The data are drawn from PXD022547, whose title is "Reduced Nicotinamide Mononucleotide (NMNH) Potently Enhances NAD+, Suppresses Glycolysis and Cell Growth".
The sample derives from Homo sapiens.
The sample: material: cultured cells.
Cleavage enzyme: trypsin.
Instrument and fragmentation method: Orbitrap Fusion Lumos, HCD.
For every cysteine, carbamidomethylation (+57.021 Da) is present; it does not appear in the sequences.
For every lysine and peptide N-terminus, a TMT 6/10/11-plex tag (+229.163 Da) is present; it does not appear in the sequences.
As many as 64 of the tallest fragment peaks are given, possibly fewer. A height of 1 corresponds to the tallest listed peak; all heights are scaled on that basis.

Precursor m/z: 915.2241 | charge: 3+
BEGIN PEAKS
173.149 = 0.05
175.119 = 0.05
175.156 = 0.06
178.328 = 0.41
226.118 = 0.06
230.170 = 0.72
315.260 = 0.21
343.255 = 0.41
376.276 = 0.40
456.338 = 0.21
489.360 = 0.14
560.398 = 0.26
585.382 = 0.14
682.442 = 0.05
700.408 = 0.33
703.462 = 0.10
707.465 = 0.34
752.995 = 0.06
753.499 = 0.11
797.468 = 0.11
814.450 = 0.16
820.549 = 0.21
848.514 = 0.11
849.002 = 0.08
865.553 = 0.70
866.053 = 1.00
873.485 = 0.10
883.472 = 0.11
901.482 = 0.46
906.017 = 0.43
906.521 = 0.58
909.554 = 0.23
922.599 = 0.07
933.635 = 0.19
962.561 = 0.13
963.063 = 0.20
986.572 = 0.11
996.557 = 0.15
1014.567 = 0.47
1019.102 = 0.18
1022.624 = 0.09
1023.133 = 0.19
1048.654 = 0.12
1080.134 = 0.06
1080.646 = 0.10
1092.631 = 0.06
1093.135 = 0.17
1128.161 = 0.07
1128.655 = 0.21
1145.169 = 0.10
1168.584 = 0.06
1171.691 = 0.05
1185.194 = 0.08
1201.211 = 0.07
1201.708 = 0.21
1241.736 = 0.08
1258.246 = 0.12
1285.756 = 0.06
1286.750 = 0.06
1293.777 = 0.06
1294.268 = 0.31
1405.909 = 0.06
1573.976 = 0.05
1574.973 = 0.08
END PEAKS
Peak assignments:
226.118  internal PQ
230.170  tag ion
315.260  a1
343.255  b1
376.276  y1
456.338  b2
489.360  y2
560.398  y3
585.382  b3
682.442  internal PQVK
700.408  b4
703.462  y8²⁺
707.465  y4
752.995  y9²⁺
797.468  internal PQVKD
814.450  b5
820.549  y5
865.553  y11²⁺
866.053  y11²⁺ iso1
873.485  a6
883.472  b6-H2O
901.482  b6
906.017  b12²⁺
906.521  b12²⁺ iso1
909.554  precursor-NH3³⁺
933.635  y6
962.561  b13²⁺
963.063  b13²⁺ iso1
986.572  a7
996.557  b7-H2O
1014.567  b7
1019.102  b14²⁺
1022.624  y14²⁺
1023.133  y14²⁺ iso1
1048.654  y7
1092.631  b15²⁺
1128.161  b16²⁺
1201.211  y17²⁺
1405.909  y8
Hits: {"ILEDNSIPQVKDIIFAIK": 0.99}
PTMs: only the fixed ones | Elemental formula: C119[13C]12H218N25[15N]3O34 | Error: +0.0 ppm | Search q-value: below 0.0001 | Protein match: Pyruvate dehydrogenase E1 component subunit beta, mitochondrial (PDHB, P11177) | Organism: Homo sapiens | Measured neutral mass: 2742.650 Da | Order taken from the database: P8-Q9